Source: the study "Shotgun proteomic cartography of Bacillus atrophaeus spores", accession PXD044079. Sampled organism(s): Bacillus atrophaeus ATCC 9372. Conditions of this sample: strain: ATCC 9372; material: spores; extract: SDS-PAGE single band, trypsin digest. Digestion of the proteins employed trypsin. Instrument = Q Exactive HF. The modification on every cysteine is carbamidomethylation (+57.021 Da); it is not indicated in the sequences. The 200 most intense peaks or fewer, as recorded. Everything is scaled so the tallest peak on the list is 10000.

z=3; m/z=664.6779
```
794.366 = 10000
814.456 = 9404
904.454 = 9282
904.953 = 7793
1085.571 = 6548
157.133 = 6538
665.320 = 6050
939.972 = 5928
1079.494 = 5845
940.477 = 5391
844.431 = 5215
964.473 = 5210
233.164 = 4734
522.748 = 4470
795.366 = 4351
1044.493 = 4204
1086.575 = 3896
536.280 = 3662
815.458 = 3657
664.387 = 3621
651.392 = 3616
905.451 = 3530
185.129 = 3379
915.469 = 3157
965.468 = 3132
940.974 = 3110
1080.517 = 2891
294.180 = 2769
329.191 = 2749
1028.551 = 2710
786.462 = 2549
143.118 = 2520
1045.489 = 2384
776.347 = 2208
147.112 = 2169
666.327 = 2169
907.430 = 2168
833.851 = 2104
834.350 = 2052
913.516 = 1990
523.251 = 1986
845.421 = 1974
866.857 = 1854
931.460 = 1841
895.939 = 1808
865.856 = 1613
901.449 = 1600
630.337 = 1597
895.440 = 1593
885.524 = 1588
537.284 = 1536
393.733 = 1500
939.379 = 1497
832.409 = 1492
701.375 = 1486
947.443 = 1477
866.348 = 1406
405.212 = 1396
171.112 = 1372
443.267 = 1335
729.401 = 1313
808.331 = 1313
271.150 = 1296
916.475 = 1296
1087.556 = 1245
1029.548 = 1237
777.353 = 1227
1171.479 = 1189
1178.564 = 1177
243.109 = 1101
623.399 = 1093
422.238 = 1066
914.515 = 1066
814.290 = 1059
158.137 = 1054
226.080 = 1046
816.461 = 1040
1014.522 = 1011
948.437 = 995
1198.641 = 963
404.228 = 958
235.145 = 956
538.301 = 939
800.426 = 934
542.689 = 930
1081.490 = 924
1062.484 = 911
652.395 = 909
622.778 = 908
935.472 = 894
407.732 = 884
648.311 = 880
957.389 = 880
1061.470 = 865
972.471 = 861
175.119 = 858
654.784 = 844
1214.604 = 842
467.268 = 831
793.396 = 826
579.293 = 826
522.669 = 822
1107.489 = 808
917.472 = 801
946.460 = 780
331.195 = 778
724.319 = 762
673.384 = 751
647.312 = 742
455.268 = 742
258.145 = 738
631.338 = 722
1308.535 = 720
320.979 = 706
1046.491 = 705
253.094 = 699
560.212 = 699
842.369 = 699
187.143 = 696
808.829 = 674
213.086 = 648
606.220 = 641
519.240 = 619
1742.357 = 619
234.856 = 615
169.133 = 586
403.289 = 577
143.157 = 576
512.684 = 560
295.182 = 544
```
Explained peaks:
143.118,GL-CO internal
147.112,y1
157.133,a2
158.137,a2 isotope
171.112,GL internal
185.129,b2
243.109,NQ internal
271.150,GGR internal
294.180,y2
295.182,y2 isotope
404.228,y3-H2O
405.212,y3-NH3
407.732,b8++
422.238,y3
455.268,b5
536.280,y4
537.284,y4 isotope
623.399,a7
647.312,y5-H2O
651.392,b7
652.395,b7 isotope
776.347,y6-H2O
777.353,y6-H2O isotope
786.462,a8
794.366,y6
795.366,y6 isotope
814.456,b8
815.458,b8 isotope
816.461,b8 2nd isotope
885.524,a9
895.440,y16-H2O++
895.939,y16-H2O++ isotope
904.454,y16++
904.953,y16++ isotope
905.451,y16++ 2nd isotope
913.516,b9
914.515,b9 isotope
931.460,y17-NH3++
939.972,y17++
940.477,y17++ isotope
940.974,y17++ 2nd isotope
946.460,y8-H2O
947.443,y8-NH3
964.473,y8
965.468,y8 isotope
1028.551,b10
1029.548,b10 isotope
1062.484,y9-NH3
1079.494,y9
1085.571,b11
1086.575,b11 isotope
1178.564,y10
1198.641,b12
What it could be:
1. LAGGRPVYVDGLEENQFK | 0.99
Modified residues: none
Formula: C89H138N24O28
Intensity explained: 58%
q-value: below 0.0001
Taxon: Bacillus atrophaeus
Neutral mass: 1991.012 Da
Order not fixed by the main ion series: G3-R5, P6-V7